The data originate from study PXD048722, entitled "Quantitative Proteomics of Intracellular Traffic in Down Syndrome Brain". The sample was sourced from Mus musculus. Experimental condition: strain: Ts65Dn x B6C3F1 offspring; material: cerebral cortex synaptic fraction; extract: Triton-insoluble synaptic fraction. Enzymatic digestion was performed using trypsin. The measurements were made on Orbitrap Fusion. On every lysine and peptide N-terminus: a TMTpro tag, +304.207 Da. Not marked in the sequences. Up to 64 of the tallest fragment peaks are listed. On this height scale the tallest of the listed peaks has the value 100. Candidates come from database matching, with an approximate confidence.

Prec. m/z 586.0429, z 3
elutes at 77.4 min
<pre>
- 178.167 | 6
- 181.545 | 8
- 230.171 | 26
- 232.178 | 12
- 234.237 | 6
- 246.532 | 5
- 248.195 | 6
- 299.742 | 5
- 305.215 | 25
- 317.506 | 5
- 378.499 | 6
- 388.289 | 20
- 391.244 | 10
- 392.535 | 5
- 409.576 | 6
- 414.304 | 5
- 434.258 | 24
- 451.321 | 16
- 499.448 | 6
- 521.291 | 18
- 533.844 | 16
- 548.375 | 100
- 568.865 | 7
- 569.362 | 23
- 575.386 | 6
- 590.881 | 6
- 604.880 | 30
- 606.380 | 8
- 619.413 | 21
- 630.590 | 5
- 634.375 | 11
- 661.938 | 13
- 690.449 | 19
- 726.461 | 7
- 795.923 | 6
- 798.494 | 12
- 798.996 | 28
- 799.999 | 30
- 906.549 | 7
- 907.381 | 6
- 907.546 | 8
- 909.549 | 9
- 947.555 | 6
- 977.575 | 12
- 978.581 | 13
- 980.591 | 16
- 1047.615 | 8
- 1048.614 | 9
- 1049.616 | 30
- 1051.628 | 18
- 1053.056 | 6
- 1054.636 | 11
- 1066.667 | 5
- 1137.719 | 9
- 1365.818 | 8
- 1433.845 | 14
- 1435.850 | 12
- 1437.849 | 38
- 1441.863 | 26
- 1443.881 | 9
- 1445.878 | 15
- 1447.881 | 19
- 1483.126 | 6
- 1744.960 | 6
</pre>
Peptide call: ESLKAAPK (confidence 0.99)
Modified residues: only the fixed ones
Molecular formula: C61[13C]21H141N13[15N]6O21
Calculated mass: 1755.1076 Da
Precursor mass error: -0.4 ppm
Share of listed intensity explained: 38%
Source protein: Microtubule-associated protein 1A (Map1a, Q9QYR6)
Organism: Mus musculus
Precursor neutral mass: 1755.107 Da
Marked peaks:
305.22	whole tag
434.26	b1
451.32	y1
521.29	b2
533.84	b4^2+
548.38	y2
569.36	b5^2+
575.39	int(KAA)
604.88	b6^2+
606.38	a3
619.41	y3
634.38	b3
661.94	y7^2+
690.45	y4
1137.72	b5